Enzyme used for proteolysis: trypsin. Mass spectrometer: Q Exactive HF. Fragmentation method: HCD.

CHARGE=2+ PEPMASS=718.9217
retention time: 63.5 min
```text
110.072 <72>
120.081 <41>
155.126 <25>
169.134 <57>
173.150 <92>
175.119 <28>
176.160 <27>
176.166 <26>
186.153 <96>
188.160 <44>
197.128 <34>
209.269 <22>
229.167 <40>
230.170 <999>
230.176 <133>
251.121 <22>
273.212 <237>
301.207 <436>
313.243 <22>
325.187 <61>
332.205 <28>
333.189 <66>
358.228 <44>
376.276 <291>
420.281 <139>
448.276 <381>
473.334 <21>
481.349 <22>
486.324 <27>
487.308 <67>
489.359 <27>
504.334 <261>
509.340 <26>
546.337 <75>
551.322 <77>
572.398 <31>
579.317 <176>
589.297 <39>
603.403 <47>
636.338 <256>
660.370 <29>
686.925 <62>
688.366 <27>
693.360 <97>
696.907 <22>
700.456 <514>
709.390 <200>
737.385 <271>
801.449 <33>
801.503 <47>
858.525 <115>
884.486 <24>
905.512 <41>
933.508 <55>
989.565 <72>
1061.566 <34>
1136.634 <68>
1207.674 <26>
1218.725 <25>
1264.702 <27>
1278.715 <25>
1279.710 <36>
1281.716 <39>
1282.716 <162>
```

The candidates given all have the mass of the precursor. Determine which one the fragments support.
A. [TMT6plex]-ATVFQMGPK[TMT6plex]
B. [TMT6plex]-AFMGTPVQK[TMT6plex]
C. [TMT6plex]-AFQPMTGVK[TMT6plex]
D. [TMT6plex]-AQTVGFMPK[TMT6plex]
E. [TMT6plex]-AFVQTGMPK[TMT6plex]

Answer: B

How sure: 0.99
What each peak is: y1 at 376.276, y2 at 504.334, y3 at 603.403, y4 at 700.456, y5 at 801.503, y6 at 858.525, y7 at 989.565, y8 at 1136.634, b1 at 301.207, b2 at 448.276, b3 at 579.317, b4 at 636.338, b5 at 737.385, b7 at 933.508, b8 at 1061.566, y2-H2O at 486.324, y2-NH3 at 487.308, a1 at 273.212, a2 at 420.281, a3 at 551.322, a5 at 709.390, a7 at 905.512, int. PV-CO at 169.134, int. PV at 197.128, int. PVQ at 325.187, Imm-F at 120.081, cleaved tag at 230.170